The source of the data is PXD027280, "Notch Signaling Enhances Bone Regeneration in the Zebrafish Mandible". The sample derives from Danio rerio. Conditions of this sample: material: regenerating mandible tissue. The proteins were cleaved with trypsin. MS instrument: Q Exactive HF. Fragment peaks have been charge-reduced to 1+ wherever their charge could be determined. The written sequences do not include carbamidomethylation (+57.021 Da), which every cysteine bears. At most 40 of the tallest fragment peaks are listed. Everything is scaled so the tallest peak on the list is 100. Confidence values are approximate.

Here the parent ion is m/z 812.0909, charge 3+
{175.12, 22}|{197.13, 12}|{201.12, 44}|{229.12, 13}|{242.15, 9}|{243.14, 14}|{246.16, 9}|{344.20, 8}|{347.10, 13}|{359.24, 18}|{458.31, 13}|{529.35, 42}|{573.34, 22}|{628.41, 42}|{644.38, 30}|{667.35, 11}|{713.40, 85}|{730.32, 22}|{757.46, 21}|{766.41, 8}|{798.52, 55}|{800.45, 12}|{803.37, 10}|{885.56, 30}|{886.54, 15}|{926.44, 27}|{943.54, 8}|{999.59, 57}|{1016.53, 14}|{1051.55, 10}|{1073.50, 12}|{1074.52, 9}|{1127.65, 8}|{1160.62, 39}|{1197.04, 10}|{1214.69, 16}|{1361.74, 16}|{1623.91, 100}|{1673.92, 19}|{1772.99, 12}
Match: GGGVCADLPVFFSQNSGLVAVLAR
Match confidence: secure
Next best: none
Mods: only the fixed ones; Formula: C108H172N30O32S; Theoretical neutral mass: 2433.2475 Da; Matched intensity: 55%; Backbone bonds with an ion: 15 of 23; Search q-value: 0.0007; Protein: Nuclear pore complex protein Nup133 (nup133, F1QNV4); Location: 433-456; Taxon: Danio rerio; Stretches of unproven order: G3-L8, P9-V10, G17-L18
Fragment ions:
175.12 → y1
197.13 → int PV
201.12 → int DL-CO
229.12 → int DL
246.16 → y2
344.20 → int PVF
347.10 → int CAD
359.24 → y3
458.31 → y4
529.35 → y5
628.41 → y6
730.32 → b8
798.52 → y8
885.56 → y9
926.44 → b10
999.59 → y10
1073.50 → b11
1127.65 → y11
1160.62 → y22(2+)
1214.69 → y12
1361.74 → y13